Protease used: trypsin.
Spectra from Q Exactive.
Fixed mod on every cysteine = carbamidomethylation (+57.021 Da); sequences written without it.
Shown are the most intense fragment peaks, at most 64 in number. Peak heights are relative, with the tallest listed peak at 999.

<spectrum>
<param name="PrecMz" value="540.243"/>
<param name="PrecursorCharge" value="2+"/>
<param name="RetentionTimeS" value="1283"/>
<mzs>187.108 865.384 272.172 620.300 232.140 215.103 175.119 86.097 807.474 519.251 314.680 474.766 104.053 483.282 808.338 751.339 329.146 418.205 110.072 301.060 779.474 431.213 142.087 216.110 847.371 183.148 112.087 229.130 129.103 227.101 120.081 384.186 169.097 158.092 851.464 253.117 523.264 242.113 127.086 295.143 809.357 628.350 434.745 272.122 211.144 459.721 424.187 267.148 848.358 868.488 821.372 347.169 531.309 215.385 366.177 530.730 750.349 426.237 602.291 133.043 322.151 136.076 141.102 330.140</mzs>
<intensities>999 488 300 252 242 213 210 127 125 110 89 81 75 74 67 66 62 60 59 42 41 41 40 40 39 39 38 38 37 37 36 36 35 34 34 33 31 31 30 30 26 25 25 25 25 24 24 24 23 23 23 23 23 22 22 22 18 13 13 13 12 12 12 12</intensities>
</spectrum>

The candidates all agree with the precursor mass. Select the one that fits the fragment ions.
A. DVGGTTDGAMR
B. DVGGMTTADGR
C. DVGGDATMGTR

B, sequence DVGGMTTADGR. b and y ions matched: 6 for A, 11 for B and 6 for C.

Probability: 99%
Fragment assignments: imm(M) = 104.053; imm(R-NH3) = 112.087; y1-NH3 = 158.092; y1 = 175.119; a2 = 187.108; b2 = 215.103; y2 = 232.140; b3 = 272.122; b4 = 329.146; y3-NH3 = 330.140; y3 = 347.169; y4 = 418.205; y9-H2O++ = 424.187; y5 = 519.251; y6-H2O = 602.291; y6 = 620.300; y7 = 751.339; y9-H2O = 847.371; y9 = 865.384